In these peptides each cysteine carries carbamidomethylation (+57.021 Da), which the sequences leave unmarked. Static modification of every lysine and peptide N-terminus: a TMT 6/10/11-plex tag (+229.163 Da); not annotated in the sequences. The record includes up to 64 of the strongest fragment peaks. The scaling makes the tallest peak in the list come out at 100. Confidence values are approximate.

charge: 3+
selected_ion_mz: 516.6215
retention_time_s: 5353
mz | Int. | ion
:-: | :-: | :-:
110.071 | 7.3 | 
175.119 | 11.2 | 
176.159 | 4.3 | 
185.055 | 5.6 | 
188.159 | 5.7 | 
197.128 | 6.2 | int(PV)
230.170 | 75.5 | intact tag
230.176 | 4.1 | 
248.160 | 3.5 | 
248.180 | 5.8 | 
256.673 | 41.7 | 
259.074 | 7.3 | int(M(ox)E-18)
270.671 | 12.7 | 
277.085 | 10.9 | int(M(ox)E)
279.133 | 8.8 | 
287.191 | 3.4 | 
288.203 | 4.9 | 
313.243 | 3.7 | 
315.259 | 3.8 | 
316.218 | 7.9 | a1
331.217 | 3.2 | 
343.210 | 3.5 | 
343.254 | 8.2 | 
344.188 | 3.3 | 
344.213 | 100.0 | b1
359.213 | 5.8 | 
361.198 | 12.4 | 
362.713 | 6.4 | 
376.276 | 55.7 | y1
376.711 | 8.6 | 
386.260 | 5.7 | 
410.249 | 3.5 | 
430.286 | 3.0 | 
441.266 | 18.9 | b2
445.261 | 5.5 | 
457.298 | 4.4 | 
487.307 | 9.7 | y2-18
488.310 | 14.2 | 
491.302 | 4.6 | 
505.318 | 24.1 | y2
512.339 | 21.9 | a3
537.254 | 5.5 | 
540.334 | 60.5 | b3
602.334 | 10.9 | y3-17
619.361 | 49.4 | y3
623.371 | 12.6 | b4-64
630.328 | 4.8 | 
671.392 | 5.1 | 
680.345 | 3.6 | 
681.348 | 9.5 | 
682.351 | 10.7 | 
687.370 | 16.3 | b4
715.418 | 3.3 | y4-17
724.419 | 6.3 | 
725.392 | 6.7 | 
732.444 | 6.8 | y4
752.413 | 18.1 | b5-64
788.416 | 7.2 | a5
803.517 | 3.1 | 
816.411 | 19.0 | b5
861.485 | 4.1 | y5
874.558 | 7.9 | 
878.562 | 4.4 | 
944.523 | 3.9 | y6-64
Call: NPVM(ox)ELNEK
Confidence: confident
Next best: n/a
Elemental formula: C61[13C]8H116N14[15N]2O21S | Share of listed intensity explained: 66% | Protein: Interleukin enhancer binding factor 3, 90kDa (ILF3, A0A0B8RSR5) | Species: Sus scrofa | Residues whose order the peaks leave open: none

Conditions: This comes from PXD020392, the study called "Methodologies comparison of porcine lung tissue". Sample: Sus scrofa domesticus. Recorded for this sample: material: lung tissue; tmt mix: control and hydrogen sulfide inhalation lung samples; fraction: fraction 4. The enzyme used for digestion was trypsin. Instrument: Orbitrap Fusion Lumos; fragmentation: HCD.